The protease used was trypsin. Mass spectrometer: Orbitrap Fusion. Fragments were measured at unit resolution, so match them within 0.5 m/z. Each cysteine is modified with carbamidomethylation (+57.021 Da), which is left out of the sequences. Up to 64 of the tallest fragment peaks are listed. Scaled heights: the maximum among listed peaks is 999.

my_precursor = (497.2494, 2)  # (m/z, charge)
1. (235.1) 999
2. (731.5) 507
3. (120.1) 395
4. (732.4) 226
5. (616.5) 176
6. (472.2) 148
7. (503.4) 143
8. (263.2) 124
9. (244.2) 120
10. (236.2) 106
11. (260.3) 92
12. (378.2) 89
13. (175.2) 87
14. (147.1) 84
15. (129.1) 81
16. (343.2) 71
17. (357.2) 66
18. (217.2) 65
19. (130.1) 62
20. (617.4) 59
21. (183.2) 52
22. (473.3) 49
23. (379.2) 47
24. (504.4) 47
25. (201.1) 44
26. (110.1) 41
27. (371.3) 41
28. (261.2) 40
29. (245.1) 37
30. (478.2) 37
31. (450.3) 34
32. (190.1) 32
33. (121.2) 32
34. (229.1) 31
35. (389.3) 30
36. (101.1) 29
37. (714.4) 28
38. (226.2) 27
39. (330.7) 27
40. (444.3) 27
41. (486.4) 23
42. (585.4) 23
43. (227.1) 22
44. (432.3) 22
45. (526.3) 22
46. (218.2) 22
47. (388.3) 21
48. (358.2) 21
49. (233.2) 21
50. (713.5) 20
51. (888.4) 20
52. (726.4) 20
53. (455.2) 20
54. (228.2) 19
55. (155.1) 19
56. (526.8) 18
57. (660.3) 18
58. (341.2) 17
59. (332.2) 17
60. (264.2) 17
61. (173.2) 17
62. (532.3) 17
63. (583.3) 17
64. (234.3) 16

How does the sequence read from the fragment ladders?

A neutral mass of 992.484 Da follows from the precursor at m/z 497.2494 with charge 2+.

Take water plus a proton (19.018) as the start and read the y series from the C-terminus:
y1 147.1: +128.1 = K/Q
y2 260.3: +113.2 = L/I
y3 389.3: +129.0 = E
y4 503.4: +114.1 = N
y5 616.5: +113.1 = L/I
y6 731.5: +115.0 = D
From the last y ion up to MH+: 262.0 = possibly D + F, or D + M(+15.99), or M + M, or V + Y (order not shown)

b series (read from the N-terminus; start 1.007, a proton):
b2 263.2: +262.2 = possibly D + F, or D + M(+15.99), or M + M, or V + Y (order not shown)
b3 378.2: +115.0 = D

Combined: (262.2 Da)DLNEL(K/Q). These steps give only the mass of each gap. Any L could be I.

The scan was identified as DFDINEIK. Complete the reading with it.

262.2 = DF (calculated 262.095)
The peptide's calculated mass is 992.481 Da.

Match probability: 99%
Peak assignments: 120.1 F immonium | 129.1 y1-H2O | 147.1 y1 | 235.1 a2 | 260.3 y2 | 263.2 b2 | 371.3 y3-H2O | 378.2 b3 | 389.3 y3 | 486.4 y4-NH3 | 503.4 y4 | 504.4 y4 13C | 616.5 y5 | 617.4 y5 13C | 713.5 y6-H2O | 714.4 y6-NH3 | 731.5 y6 | 732.4 y6 13C